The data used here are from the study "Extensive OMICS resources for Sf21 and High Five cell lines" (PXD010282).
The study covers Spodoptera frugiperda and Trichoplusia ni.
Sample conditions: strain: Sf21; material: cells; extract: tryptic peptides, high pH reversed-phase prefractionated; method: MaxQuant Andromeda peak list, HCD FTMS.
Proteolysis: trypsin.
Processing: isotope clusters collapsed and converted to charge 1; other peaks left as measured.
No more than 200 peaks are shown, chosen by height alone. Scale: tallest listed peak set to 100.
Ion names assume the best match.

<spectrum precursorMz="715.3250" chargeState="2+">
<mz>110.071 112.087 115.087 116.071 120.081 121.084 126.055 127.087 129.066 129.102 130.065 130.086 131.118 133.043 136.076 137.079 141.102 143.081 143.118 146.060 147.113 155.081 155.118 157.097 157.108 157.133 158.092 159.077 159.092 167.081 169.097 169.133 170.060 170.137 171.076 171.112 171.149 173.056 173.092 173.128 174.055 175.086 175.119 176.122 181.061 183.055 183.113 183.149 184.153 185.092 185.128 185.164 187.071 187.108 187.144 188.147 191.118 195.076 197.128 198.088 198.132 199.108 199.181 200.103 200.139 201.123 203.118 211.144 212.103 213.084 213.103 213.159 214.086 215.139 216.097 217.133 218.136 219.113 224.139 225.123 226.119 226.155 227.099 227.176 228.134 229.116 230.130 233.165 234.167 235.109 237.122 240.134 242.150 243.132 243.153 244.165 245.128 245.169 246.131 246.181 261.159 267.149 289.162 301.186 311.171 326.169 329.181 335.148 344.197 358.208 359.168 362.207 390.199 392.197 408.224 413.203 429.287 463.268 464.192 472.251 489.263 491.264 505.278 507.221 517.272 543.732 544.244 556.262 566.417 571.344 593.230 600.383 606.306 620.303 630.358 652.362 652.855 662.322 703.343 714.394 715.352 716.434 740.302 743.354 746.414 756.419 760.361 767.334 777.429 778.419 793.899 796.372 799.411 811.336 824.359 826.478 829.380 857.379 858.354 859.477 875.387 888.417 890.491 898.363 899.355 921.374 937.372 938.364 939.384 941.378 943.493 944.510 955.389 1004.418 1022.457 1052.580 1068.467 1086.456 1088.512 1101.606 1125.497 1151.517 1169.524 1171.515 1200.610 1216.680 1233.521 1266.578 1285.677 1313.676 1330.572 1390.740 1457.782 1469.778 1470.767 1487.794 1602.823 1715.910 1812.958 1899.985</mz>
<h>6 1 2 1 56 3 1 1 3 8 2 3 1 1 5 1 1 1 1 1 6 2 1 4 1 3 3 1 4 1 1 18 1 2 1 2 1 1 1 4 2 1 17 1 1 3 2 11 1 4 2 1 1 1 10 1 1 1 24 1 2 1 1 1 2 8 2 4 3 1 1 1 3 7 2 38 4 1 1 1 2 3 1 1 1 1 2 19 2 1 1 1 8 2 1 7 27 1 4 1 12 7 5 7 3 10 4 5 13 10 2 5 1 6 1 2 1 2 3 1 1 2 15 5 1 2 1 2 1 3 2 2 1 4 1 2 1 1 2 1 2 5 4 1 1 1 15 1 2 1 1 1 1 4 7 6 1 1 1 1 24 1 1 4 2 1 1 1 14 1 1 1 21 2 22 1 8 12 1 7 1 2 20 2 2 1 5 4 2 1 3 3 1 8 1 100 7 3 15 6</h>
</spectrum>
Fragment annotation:
147.113  y1
244.165  y2
301.186  y3
358.208  y4
505.278  y5
620.303  y6
767.334  y7
824.359  y8
939.384  y9
1086.456  y10
543.732  y10^2
1233.521  y11
1330.572  y12
197.128  b2
344.197  b3
491.264  b4
129.102  y1-H2O
130.086  y1-NH3
226.155  y2-H2O
703.343  y7-CH4SO
760.361  y8-CH4SO
875.387  y9-CH4SO
921.374  y9-H2O
1022.457  y10-CH4SO
1169.524  y11-CH4SO
1266.578  y12-CH4SO
169.133  a2
463.268  a4
212.103  GGP internal
359.168  FGGP internal
392.197  PFF internal
507.221  PFFN[+0.9840] internal
120.081  imm(F)
121.084  imm(F) M+1
170.137  a2 M+1
198.132  b2 M+1
245.169  y2 M+1
Likeliest peptide: VPFFN[+0.9840]GM[+15.9949]DFGGPK
Confidence: 99%
Also possible: none in contention
Monoisotopic mass: 1428.6384 Da
Explained intensity: 36%
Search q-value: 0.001
Protein's organism: Spodoptera frugiperda
Measured neutral mass: 1428.635 Da
Order taken from the database: none